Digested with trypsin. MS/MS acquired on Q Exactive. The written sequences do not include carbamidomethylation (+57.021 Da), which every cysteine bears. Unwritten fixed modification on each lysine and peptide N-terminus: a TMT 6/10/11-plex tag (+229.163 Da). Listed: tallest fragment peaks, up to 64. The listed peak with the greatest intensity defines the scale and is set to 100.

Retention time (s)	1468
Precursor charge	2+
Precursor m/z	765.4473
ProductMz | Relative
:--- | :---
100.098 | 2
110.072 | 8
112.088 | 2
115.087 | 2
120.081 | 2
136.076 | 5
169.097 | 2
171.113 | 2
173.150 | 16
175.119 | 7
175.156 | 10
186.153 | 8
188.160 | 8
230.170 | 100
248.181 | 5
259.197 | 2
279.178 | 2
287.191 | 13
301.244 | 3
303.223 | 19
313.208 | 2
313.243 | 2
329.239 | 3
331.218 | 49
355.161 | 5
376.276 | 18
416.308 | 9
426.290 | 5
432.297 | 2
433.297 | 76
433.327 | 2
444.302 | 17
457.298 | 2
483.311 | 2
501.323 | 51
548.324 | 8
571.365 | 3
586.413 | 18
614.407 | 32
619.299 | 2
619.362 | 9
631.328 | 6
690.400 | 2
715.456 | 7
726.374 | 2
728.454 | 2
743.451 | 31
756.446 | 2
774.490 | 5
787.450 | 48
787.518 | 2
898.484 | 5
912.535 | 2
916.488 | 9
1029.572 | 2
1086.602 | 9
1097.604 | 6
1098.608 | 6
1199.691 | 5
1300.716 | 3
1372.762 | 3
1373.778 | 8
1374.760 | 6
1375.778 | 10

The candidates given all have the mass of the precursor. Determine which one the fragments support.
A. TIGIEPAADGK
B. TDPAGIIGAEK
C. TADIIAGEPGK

TIGIEPAADGK, labeled A.

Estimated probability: 0.99
Marked peaks:
169.097: PA internal
171.113: IG internal
230.170: whole tag
303.223: a1
331.218: b1
355.161: PAAD internal
376.276: y1
416.308: a2
426.290: b2-H2O
433.297: y2
444.302: b2
483.311: b3-H2O
501.323: b3
548.324: y3
586.413: a4
614.407: b4
619.362: y4
690.400: y5
715.456: a5
743.451: b5
756.446: p-H2O^2+
787.450: y6
898.484: y7-H2O
916.488: y7
1029.572: y8
1086.602: y9
1097.604: b9
1098.608: b9 iso1
1199.691: y10